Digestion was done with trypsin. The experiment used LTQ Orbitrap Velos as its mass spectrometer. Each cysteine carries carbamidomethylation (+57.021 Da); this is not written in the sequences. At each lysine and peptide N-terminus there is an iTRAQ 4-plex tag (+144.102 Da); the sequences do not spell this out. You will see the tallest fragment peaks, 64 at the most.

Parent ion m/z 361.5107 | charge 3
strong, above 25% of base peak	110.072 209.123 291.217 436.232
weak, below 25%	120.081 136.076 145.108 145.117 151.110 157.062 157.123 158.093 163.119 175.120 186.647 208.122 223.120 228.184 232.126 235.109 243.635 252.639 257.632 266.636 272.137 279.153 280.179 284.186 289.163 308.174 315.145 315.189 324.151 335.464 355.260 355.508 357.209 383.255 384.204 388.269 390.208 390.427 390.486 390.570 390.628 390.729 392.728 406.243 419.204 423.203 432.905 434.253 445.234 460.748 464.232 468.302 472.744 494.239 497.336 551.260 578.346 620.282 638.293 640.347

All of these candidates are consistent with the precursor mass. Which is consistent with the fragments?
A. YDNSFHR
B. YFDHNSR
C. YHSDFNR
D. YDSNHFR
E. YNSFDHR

YHSDFNR, option C. Matches among the b and y ions: 3 for A, 2 for B, 10 for C, 3 for D and 2 for E.

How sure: 99%
Peaks accounted for: 110.072 is imm H, 120.081 is imm F, 136.076 is imm Y, 158.093 is y1-17, 175.120 is y1, 223.120 is b2(2+), 257.632 is b3-18(2+), 266.636 is b3(2+), 272.137 is y2-17, 280.179 is a1, 289.163 is y2, 308.174 is b1, 315.145 is b4-18(2+), 324.151 is b4(2+), 355.508 is precursor-18(3+), 419.204 is y3-17, 436.232 is y3, 445.234 is b2, 551.260 is y4, 620.282 is y5-18, 638.293 is y5